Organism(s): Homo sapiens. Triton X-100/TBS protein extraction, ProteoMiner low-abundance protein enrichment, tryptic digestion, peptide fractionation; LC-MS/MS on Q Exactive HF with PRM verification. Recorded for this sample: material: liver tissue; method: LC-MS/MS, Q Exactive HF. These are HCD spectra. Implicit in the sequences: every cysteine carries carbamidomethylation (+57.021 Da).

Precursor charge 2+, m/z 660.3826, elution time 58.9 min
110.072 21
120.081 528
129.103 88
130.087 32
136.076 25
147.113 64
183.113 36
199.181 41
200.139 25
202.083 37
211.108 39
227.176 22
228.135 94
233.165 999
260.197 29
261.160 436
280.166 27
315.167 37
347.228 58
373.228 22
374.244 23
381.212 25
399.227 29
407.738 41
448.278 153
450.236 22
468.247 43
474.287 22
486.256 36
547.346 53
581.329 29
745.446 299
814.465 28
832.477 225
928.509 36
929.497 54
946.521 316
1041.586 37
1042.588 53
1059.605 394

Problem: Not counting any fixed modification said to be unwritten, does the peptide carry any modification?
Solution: No reportable modification.

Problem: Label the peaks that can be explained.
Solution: 233.17 -> a2 | 120.08 -> immonium F | 261.16 -> b2 | 1059.61 -> y10 | 946.52 -> y9 | 745.45 -> y7 | 832.48 -> y8 | 448.28 -> y4 | 228.14 -> int LN | 129.10 -> y1-18 | 147.11 -> y1 | 347.23 -> y3 | 929.50 -> y9-17 | 1042.59 -> y10-17 | 547.35 -> y5 | 199.18 -> int IL-28 | 407.74 -> y8-18^2 | 315.17 -> int LNS | 1041.59 -> y10-18 | 202.08 -> int NS | 486.26 -> int PTVTS | 928.51 -> y9-18 | 130.09 -> y1-17 | 260.20 -> y2 | 399.23 -> int PTVT | 814.47 -> y8-18 | 200.14 -> int LN-28 | 374.24 -> b3 | 373.23 -> y7^2 | 227.18 -> int IL

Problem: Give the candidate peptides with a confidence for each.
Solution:
* FILNSPTVTSIK	99%

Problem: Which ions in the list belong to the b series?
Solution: b2 and b3.

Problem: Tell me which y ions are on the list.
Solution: y1, y2, y3, y4, y5, y7, y8, y9 and y10.

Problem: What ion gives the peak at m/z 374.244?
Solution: m/z 374.244 represents b3, namely the first 3 residues (FIL), charge 1+.